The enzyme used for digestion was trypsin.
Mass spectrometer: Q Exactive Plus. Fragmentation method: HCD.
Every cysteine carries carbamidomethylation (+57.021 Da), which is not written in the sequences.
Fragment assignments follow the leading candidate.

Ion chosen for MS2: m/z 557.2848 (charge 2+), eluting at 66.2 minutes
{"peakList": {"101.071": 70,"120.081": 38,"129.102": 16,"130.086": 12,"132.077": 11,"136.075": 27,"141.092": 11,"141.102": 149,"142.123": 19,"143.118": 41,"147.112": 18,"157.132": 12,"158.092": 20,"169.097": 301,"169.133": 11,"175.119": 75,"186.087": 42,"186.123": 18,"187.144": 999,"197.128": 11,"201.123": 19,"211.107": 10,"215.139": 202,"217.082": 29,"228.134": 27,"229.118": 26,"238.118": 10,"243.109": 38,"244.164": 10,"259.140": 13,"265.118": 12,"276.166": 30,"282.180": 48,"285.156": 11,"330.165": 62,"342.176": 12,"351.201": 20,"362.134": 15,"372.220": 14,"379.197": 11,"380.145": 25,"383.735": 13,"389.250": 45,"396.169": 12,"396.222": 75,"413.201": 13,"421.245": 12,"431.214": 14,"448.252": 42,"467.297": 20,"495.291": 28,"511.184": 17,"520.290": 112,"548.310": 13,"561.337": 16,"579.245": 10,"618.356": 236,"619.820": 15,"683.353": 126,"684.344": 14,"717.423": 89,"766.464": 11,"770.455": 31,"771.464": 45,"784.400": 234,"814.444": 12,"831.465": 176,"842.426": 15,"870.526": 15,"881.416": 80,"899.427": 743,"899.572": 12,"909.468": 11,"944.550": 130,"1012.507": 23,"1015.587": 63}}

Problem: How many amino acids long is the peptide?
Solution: It has 9 residues.

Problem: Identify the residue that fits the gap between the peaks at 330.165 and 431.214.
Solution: The interval measures 101.049 and matches threonine (T), residue mass 101.048.

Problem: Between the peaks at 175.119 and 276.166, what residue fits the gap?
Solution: The gap comes to 101.047. The residue that fits is threonine (T), residue mass 101.048.

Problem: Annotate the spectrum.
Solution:
- 175.119: y(1) +R
- 276.166: y(2) +T
- 389.250: y(3) +L
- 520.290: y(4) +M
- 683.353: y(5) +Y
- 342.176: y(5)++
- 784.400: y(6) +T
- 899.427: y(7) +D
- 1012.507: y(8) +L
- 215.139: b(2) +TL
- 330.165: b(3) +D
- 431.214: b(4) +T
- 158.092: y(1)-NH3
- 259.140: y(2)-NH3
- 372.220: y(3)-NH3
- 881.416: y(7)-H2O
- 197.128: b(2)-H2O
- 413.201: b(4)-H2O
- 187.144: a(2)
- 201.123: internal LD-CO
- 217.082: internal DT
- 229.118: internal LD
- 265.118: internal TY
- 362.134: internal DTY-H2O
- 380.145: internal DTY
- 511.184: internal DTYM
- 136.075: immonium Y

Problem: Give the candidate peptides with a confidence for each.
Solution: TLDTYMLTR
Estimated confidence: 0.99